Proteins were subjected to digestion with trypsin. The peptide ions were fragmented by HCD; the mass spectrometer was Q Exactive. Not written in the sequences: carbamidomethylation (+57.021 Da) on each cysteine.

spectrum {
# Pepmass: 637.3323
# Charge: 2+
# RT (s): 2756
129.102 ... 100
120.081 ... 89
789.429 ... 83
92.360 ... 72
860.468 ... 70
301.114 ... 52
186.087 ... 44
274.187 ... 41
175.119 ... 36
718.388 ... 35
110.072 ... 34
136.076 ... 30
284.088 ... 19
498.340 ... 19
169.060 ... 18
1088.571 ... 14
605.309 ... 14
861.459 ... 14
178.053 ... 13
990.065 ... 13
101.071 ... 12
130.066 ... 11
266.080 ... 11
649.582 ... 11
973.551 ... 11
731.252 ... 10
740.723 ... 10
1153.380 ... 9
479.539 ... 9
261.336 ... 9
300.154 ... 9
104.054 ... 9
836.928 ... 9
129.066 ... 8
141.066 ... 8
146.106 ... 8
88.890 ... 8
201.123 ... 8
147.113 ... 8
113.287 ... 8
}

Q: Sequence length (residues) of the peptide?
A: The peptide has 12 residues.

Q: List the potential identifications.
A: GQDLAAIMAEVR
Posterior probability: 0.99
Lower-ranked matches: none

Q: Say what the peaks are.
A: 789.43: y7 | 860.47: y8 | 301.11: b3 | 186.09: b2 | 274.19: y2 | 175.12: y1 | 718.39: y6 | 284.09: b3-NH3 | 169.06: b2-NH3 | 1088.57: y10 | 605.31: y5 | 101.07: imm(Q) | 973.55: y9 | 300.15: int(DLA) | 104.05: imm(M)

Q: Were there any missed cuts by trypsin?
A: No.